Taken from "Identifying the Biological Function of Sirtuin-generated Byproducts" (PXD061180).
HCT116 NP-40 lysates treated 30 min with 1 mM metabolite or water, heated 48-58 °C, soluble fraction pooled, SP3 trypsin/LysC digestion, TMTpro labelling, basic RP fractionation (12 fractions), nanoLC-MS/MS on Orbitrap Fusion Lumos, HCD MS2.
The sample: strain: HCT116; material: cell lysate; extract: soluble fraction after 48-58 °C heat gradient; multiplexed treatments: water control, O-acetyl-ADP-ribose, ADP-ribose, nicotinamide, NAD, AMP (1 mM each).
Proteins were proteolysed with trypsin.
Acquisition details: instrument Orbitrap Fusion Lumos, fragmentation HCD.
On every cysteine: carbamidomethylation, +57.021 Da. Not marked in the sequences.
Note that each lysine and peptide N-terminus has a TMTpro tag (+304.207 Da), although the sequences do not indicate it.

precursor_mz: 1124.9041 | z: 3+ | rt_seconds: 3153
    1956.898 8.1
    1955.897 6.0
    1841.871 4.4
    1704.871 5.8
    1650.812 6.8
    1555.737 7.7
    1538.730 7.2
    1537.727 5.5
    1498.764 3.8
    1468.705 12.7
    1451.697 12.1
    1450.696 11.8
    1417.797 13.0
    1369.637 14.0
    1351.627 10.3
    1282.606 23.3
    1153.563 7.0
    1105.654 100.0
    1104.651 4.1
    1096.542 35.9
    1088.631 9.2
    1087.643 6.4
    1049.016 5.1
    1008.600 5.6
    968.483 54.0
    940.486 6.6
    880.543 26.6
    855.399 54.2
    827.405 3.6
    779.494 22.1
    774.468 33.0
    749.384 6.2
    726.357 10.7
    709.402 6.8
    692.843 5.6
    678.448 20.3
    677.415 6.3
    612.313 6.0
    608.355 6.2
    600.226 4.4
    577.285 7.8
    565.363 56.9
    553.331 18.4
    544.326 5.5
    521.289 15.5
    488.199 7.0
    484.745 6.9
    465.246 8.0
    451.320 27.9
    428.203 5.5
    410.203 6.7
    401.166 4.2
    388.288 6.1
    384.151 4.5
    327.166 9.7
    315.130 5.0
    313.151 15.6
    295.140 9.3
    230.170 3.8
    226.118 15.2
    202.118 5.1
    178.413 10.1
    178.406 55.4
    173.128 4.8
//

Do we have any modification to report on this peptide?
No.

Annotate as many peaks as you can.
* 1105.654 = y7
* 565.363 = y2
* 855.399 = b4
* 968.483 = b5
* 1096.542 = b6
* 451.320 = y1
* 880.543 = y5
* 1282.606 = b8
* 779.494 = y4
* 678.448 = y3
* 553.331 = y7²⁺
* 313.151 = int(PSQ)
* 226.118 = int(QP)
* 1369.637 = b9
* 1417.797 = y10
* 1468.705 = b10
* 1451.697 = b10-H2O 13C
* 1450.696 = b10-H2O
* 726.357 = b3
* 1351.627 = b9-H2O
* 327.166 = int(PQT)
* 295.140 = int(PSQ-H2O)
* 1088.631 = y7-NH3
* 1956.898 = b15 13C
* 465.246 = b1
* 1555.737 = b11
* 1538.730 = b11-H2O 13C
* 1153.563 = b7
* 709.402 = y10²⁺
* 1650.812 = b12-H2O
* 410.203 = int(PSQP)
* 940.486 = a5
* 1087.643 = y7-H2O
* 608.355 = y8-H2O²⁺
* 612.313 = b2
* 1955.897 = b15
* 1704.871 = y13
* 1008.600 = y6
* 544.326 = y7-H2O²⁺
* 1537.727 = b11-H2O
* 315.130 = int(QGE)
* 401.166 = int(LGDD)
* 827.405 = a4

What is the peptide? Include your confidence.
#1 CFNEIQGESVSLGDDPSQPQTTINK	99%

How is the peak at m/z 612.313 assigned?
For m/z 612.313, the assignment is b2: the first 2 residues (CF), charge 1+.

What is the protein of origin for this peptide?
Histone acetyltransferase p300 (EP300, Q09472), residues 1204 to 1228.